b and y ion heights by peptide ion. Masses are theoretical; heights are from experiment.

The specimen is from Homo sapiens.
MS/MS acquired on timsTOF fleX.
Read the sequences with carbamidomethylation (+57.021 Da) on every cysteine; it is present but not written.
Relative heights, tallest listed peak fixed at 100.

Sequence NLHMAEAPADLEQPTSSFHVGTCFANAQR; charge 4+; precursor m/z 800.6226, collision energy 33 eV
1420.653 = 19 <b(13)>
1317.106 = 5 <y(24) 2+>
1292.594 = 14 <b(12)>
1168.540 = 39 <y(21) 2+>
1163.551 = 23 <b(11)>
1133.021 = 24 <y(20) 2+>
1123.531 = 18 <y(10)>
1075.508 = 37 <y(19) 2+>
1050.467 = 24 <b(10)>
1024.463 = 18 <y(9)>
1018.966 = 25 <y(18) 2+>
967.441 = 9 <y(8)>
954.445 = 58 <y(17) 2+>
935.440 = 16 <b(9)>
890.415 = 100 <y(16) 2+>
866.394 = 24 <y(7)>
841.889 = 29 <y(15) 2+>
809.880 = 19 <b(15) 2+>
791.365 = 21 <y(14) 2+>
767.350 = 83 <b(7)>
759.356 = 8 <b(14) 2+>
747.849 = 31 <y(13) 2+>
706.363 = 27 <y(6)>
704.333 = 31 <y(12) 2+>
696.313 = 44 <b(6)>
646.801 = 54 <b(12) 2+>
582.279 = 52 <b(11) 2+>
567.271 = 5 <b(5)>
559.295 = 25 <y(5)>
525.737 = 66 <b(10) 2+>
496.234 = 40 <b(4)>
488.258 = 10 <y(4)>
484.224 = 10 <y(8) 2+>
432.705 = 25 <b(8) 2+>
365.193 = 31 <b(3)>

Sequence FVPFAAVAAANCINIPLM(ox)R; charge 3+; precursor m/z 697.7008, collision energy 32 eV
1446.720 = 45 <b(14)>
922.979 = 73 <y(17) 2+>
874.482 = 100 <b(9)>
872.502 = 62 <y(7)>
803.445 = 77 <b(8)>
759.418 = 40 <y(6)>
732.408 = 48 <b(7)>
645.375 = 84 <y(5)>
633.340 = 29 <b(6)>
609.310 = 76 <y(10) 2+>
562.302 = 26 <b(5)>
532.291 = 77 <y(4)>
344.197 = 60 <b(3)>
247.144 = 64 <b(2)>

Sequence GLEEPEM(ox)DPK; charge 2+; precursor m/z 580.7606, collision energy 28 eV
990.408 = 87 <y(8)>
917.356 = 30 <b(8)>
861.366 = 69 <y(7)>
802.329 = 53 <b(7)>
732.323 = 100 <y(6)>
635.271 = 48 <y(5)>
429.198 = 59 <b(4)>
300.155 = 62 <b(3)>

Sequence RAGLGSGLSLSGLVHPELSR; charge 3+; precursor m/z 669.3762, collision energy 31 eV
1268.732 = 50 <b(14)>
1169.664 = 41 <b(13)>
1094.595 = 59 <y(10)>
1056.580 = 56 <b(12)>
1007.563 = 11 <y(9)>
999.558 = 62 <b(11)>
950.542 = 19 <y(8)>
799.442 = 15 <b(9)>
738.389 = 75 <y(6)>
703.399 = 32 <b(15) 2+>
601.330 = 27 <y(5)>
599.326 = 69 <b(7)>
585.336 = 54 <b(13) 2+>
504.285 = 60 <y(9) 2+>
375.235 = 100 <y(3)>

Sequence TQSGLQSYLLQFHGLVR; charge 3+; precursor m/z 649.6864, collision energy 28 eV
1332.742 = 46 <y(11)>
1245.710 = 19 <y(10)>
1082.647 = 21 <y(9)>
969.563 = 26 <y(8)>
923.502 = 18 <y(16) 2+>
865.405 = 5 <b(8)>
859.473 = 100 <y(15) 2+>
856.479 = 30 <y(7)>
815.957 = 65 <y(14) 2+>
787.446 = 56 <y(13) 2+>
730.904 = 6 <y(12) 2+>
728.420 = 19 <y(6)>
666.875 = 32 <y(11) 2+>
623.359 = 23 <y(10) 2+>
615.310 = 26 <b(6)>
581.352 = 23 <y(5)>
487.251 = 27 <b(5)>
485.285 = 30 <y(8) 2+>
444.293 = 43 <y(4)>
428.743 = 37 <y(7) 2+>
374.167 = 10 <b(4)>
317.146 = 22 <b(3)>

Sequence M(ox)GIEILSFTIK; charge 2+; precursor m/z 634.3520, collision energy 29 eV
1120.661 = 84 <y(10)>
1063.640 = 45 <y(9)>
1008.507 = 48 <b(9)>
950.556 = 60 <y(8)>
821.513 = 55 <y(7)>
708.429 = 63 <y(6)>
673.359 = 49 <b(6)>
595.345 = 72 <y(5)>
560.275 = 51 <b(5)>
508.313 = 31 <y(4)>
447.191 = 47 <b(4)>
318.148 = 100 <b(3)>

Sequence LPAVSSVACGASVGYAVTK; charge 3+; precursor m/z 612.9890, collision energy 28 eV
1199.609 = 37 <b(13)>
1100.541 = 46 <b(12)>
1013.508 = 55 <b(11)>
952.510 = 48 <y(10)>
942.471 = 78 <b(10)>
895.488 = 34 <y(9)>
885.450 = 24 <b(9)>
824.451 = 100 <y(8)>
737.419 = 90 <y(7)>
725.419 = 61 <b(8)>
654.382 = 60 <b(7)>
638.351 = 100 <y(6)>
581.329 = 72 <y(5)>
556.774 = 47 <y(11) 2+>
555.314 = 51 <b(6)>
381.250 = 43 <b(4)>

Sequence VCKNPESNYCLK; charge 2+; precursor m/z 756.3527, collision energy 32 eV
1252.599 = 47 <y(10)>
1124.504 = 56 <y(9)>
1010.461 = 56 <y(8)>
913.408 = 64 <y(7)>
815.372 = 14 <b(7)>
784.366 = 62 <y(6)>
697.334 = 14 <y(5)>
583.291 = 12 <y(4)>
502.244 = 100 <b(4)>
420.228 = 84 <y(3)>

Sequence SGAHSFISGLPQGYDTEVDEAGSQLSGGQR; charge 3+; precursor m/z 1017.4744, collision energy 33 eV
1303.624 = 19 <y(13)>
1274.085 = 100 <b(25) 2+>
1217.543 = 55 <b(24) 2+>
1204.555 = 12 <y(12)>
1182.590 = 11 <b(12)>
1153.514 = 23 <b(23) 2+>
1109.998 = 41 <b(22) 2+>
1081.487 = 56 <b(21) 2+>
1054.532 = 74 <b(11)>
1047.472 = 32 <y(20) 2+>
1045.969 = 53 <b(20) 2+>
998.946 = 51 <y(19) 2+>
981.447 = 55 <b(19) 2+>
960.486 = 23 <y(10)>
957.479 = 90 <b(10)>
934.917 = 26 <y(18) 2+>
923.934 = 68 <b(18) 2+>
874.400 = 76 <b(17) 2+>
844.395 = 38 <b(9)>
832.427 = 10 <y(8)>
824.874 = 85 <y(16) 2+>
745.395 = 56 <y(7)>
701.841 = 98 <b(14) 2+>
700.341 = 47 <b(7)>
617.337 = 23 <y(6)>
504.252 = 11 <y(5)>
360.199 = 63 <y(3)>
303.178 = 79 <y(2)>